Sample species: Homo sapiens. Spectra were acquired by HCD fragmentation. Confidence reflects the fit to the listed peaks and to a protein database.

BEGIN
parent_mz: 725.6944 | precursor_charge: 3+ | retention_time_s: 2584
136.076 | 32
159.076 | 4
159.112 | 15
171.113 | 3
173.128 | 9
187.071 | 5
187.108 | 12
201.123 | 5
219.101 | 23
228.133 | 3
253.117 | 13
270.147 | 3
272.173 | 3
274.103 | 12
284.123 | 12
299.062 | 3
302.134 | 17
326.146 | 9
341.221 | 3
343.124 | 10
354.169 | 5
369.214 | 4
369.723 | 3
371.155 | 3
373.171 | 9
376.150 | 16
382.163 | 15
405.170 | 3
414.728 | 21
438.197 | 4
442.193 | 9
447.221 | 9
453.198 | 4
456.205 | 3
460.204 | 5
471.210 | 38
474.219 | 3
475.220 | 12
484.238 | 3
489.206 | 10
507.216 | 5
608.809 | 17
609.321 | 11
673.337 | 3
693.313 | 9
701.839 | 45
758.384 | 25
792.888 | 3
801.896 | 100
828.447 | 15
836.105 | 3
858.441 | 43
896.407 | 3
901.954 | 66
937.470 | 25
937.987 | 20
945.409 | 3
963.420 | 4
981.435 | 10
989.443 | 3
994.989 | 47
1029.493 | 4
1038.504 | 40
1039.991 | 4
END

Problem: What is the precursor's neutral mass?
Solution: Mass (neutral) 2174.061 Da, computed as (m/z − 1.00728) × 3.

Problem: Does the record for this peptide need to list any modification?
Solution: No reportable modification.

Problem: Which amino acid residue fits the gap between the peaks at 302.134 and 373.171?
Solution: The gap is 71.037, which matches alanine (A), residue mass 71.037.

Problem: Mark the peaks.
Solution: {"y2+": 272.17, "y7+": 828.45, "y7++": 414.73, "y11++": 608.81, "y13++": 701.84, "y14++": 758.38, "y15++": 801.90, "y16++": 858.44, "y17++": 901.95, "y18++": 937.47, "y19++": 994.99, "y20++": 1038.50, "b2+": 187.11, "b3+": 302.13, "b4+": 373.17, "b5+": 460.20, "y15-H2O++": 792.89, "y20-H2O++": 1029.49, "b3-H2O+": 284.12, "b5-H2O+": 442.19, "a2+": 159.11, "int. AS": 159.08, "int. LG": 171.11, "int. SI-CO": 173.13, "int. DA": 187.07, "int. SI": 201.12, "int. APT": 270.15, "int. SDA": 274.10}

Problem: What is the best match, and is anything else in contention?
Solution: VSDASISLGESVSDMAPTRPR
Assignment confidence: 99%

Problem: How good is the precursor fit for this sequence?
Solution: With a calculated m/z of 725.6952, the error comes to -1.1 ppm.

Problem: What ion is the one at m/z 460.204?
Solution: What appears at m/z 460.204 is b5+, namely the first 5 residues (VSDAS), charge 1+.